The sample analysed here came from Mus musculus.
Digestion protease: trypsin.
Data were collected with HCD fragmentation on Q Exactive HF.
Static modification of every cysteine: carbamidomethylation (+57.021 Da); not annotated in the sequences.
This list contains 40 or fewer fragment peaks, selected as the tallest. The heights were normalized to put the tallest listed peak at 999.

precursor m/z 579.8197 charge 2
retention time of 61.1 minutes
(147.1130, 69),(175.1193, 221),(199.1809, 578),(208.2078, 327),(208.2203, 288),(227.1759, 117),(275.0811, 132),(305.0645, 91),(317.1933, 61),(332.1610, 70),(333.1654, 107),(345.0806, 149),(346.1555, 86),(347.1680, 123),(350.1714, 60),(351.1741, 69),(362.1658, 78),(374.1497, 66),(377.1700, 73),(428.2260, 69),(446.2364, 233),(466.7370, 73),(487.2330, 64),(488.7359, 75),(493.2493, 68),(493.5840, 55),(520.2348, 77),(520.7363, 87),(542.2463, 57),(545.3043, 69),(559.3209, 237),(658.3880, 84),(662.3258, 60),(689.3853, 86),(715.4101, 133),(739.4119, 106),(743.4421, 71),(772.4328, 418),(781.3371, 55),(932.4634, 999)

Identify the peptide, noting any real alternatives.
1) LICGGVLVGDR 99%

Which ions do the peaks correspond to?
175.1193  y1
347.1680  y3
446.2364  y4
559.3209  y5
658.3880  y6
715.4101  y7
772.4328  y8
932.4634  y9
466.7370  y9++
227.1759  b2
428.2260  y4-H2O
199.1809  a2
275.0811  internal CGG
374.1497  internal CGGV

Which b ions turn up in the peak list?
b2.

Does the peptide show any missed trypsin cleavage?
No missed sites.